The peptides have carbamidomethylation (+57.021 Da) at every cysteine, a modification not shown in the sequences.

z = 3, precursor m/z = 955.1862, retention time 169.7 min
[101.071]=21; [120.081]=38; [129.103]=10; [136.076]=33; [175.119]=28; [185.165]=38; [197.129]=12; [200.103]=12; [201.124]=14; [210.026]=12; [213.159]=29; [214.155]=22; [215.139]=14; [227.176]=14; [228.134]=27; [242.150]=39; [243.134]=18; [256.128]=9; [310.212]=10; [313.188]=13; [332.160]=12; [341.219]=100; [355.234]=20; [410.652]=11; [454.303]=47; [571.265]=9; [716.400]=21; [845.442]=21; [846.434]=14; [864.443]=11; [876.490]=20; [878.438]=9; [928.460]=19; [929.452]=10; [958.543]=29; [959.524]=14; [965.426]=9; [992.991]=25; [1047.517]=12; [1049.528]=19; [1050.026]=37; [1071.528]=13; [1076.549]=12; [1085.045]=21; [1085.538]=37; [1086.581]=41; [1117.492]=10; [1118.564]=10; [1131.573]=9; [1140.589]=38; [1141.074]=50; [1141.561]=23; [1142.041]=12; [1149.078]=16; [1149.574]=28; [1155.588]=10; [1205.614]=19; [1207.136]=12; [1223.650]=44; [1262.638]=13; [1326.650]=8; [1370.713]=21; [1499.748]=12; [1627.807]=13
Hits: {"IVQLIQALEEVQEFHQLESNLQVR": "high"}
Chemical formula: C127H207N35O40; Intensity explained: 68%; Backbone bonds with an ion: 17 of 23; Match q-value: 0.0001; Source protein: WASH complex subunit strumpellin (DPMN_091660, A0A9D4L0X5); Residues: 81-104
Labelled peaks:
175.119 y1
716.400 y6
845.442 y7
958.543 y8
1086.581 y9
1223.650 y10
1370.713 y11
1499.748 y12
1627.807 y13
928.460 y15²⁺
992.991 y16²⁺
1049.528 y17²⁺
1085.045 y18²⁺
1149.078 y19²⁺
1205.614 y20²⁺
213.159 b2
341.219 b3
454.303 b4
1076.549 y18-NH3²⁺
185.165 a2
200.103 int(QA)
214.155 int(QL-CO)
215.139 int(LE-CO)
227.176 int(LI)
228.134 int(VQ)
242.150 int(QL)
243.134 int(LE)
313.188 int(IQA)
355.234 int(QLI)
101.071 imm(Q)
120.081 imm(F)
1050.026 y17²⁺+i
1085.538 y18²⁺+i
1149.574 y19²⁺+i

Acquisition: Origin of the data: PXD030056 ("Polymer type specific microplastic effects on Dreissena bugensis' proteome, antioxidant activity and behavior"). The analysed material came from Dreissena rostriformis bugensis. Conditions of this sample: material: digestive gland. Enzyme used for proteolysis: trypsin. Instrument: Q Exactive HF-X.